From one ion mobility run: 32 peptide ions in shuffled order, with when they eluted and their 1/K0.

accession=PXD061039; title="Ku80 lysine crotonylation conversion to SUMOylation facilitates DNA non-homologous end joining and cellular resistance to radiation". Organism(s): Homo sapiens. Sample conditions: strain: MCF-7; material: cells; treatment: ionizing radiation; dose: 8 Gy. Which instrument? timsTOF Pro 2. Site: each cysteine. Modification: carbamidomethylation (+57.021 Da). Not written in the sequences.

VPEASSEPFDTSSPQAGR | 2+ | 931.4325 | 22.0 min | 1.090
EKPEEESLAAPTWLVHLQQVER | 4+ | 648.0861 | 57.2 min | 0.924
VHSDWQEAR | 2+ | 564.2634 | 4.6 min | 0.880
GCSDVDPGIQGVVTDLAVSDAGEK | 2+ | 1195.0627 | 61.7 min | 1.295
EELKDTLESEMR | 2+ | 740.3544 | 27.2 min | 1.016
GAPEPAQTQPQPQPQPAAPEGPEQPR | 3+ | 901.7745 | 19.6 min | 0.964
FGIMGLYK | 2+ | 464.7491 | 46.0 min | 0.812
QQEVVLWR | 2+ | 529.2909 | 30.2 min | 0.886
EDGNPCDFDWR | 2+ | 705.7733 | 32.2 min | 0.963
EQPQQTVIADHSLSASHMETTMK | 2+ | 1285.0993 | 26.1 min | 1.334
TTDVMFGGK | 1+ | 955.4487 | 15.3 min | 1.212
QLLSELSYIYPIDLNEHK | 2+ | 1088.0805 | 73.5 min | 1.308
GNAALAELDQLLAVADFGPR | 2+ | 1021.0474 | 88.1 min | 1.215
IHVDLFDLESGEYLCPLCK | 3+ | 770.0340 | 76.2 min | 0.918
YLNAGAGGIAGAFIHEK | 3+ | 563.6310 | 41.7 min | 0.945
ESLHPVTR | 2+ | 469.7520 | 0.4 min | 0.810
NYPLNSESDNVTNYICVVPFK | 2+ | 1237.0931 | 71.9 min | 1.307
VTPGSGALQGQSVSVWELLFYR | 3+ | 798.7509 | 84.1 min | 1.028
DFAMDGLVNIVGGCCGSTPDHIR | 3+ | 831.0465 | 67.4 min | 1.043
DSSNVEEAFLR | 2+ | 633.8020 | 37.9 min | 0.925
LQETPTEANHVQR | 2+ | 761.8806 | 6.1 min | 1.031
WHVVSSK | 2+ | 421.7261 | 1.9 min | 0.774
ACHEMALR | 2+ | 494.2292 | 1.2 min | 0.840
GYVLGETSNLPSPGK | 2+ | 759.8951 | 34.5 min | 1.033
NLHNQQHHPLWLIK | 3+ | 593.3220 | 15.5 min | 0.881
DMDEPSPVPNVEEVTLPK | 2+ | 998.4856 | 57.9 min | 1.162
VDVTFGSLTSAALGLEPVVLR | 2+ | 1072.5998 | 85.0 min | 1.280
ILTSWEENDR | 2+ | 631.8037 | 23.1 min | 0.940
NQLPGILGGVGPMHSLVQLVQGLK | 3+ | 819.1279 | 84.1 min | 0.970
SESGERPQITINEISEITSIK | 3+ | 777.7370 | 57.6 min | 0.933
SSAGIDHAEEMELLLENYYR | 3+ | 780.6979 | 65.8 min | 1.048
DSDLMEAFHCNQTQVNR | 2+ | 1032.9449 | 34.2 min | 1.179